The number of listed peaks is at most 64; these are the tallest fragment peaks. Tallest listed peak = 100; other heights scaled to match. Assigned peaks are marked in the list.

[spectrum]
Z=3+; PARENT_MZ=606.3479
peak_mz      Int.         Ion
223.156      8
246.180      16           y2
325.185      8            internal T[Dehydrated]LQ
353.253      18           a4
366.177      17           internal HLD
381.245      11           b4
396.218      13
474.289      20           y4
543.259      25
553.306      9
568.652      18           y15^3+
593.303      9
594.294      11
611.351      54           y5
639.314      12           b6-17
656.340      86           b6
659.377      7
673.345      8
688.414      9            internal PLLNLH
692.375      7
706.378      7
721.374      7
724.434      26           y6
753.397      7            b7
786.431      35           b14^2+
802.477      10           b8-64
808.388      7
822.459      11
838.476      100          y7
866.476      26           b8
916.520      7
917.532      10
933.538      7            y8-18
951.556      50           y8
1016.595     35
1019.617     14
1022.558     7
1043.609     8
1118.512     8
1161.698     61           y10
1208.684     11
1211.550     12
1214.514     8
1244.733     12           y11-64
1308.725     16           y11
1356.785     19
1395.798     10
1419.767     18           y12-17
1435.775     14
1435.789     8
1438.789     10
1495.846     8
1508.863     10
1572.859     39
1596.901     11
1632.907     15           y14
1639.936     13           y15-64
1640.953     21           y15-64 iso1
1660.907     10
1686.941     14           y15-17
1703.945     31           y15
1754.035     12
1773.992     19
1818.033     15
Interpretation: IAT[Dehydrated]LQM[Oxidation]PLLNLHLDVK
Posterior probability: 0.85
Runners-up: something unlisted 0.15
Mods: dehydration on T3 and oxidation on M6 | Chemical formula: C83H141N21O22S | Calculated mass: 1816.0281 Da | Precursor neutral mass: 1816.022 Da | Residues the ladder does not order: T3-L4, L13-D14, V15-K16

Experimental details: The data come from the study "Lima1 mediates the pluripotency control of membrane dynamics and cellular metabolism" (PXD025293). Material from Mus musculus was analysed. The sample: treatment: proximity-dependent biotinylation of Lima1 interactors; extract: anti-biotin antibody enrichment of biotinylated peptides. Proteins were cut into peptides with trypsin. Instrument: timsTOF Pro. The peak lists were processed by MaxQuant, which moves fragments of known charge to their 1+ m/z.